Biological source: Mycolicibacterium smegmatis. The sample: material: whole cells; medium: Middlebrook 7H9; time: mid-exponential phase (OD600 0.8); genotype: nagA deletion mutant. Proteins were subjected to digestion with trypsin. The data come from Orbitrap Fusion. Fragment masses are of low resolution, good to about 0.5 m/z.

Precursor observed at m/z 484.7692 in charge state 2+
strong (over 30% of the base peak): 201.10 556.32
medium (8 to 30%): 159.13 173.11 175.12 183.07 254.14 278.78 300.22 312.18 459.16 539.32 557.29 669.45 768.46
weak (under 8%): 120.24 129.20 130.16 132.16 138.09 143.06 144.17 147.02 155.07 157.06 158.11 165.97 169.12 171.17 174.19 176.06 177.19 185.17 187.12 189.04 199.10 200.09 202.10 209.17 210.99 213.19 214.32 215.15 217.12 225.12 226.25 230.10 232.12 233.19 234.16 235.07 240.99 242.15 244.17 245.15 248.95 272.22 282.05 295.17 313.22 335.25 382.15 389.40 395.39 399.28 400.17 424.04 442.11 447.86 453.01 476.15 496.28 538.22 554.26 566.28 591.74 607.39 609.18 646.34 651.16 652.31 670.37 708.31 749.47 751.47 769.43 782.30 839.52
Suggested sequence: EAVLPFHR (99%)
PTMs: none | Molecular formula: C45H69N13O11 | Calculated mass: 967.5240 Da | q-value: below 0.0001 | Protein: Carbamoyl phosphate synthase large chain (carB, A0QWS5) | Protein positions: 916-923 | Species: Mycolicibacterium smegmatis | Measured neutral mass: 967.524 Da | Order not fixed by the main ion series: none
Annotation:
  158.11 y1-NH3
  173.11 a2
  175.12 y1
  183.07 b2-H2O
  201.10 b2
  272.22 a3
  278.78 y4^2+
  295.17 y2-NH3
  300.22 b3
  312.18 y2
  335.25 y5^2+
  459.16 y3
  539.32 y4-NH3
  556.32 y4
  557.29 y4 iso1
  669.45 y5
  670.37 y5 iso1
  768.46 y6
  769.43 y6 iso1
  839.52 y7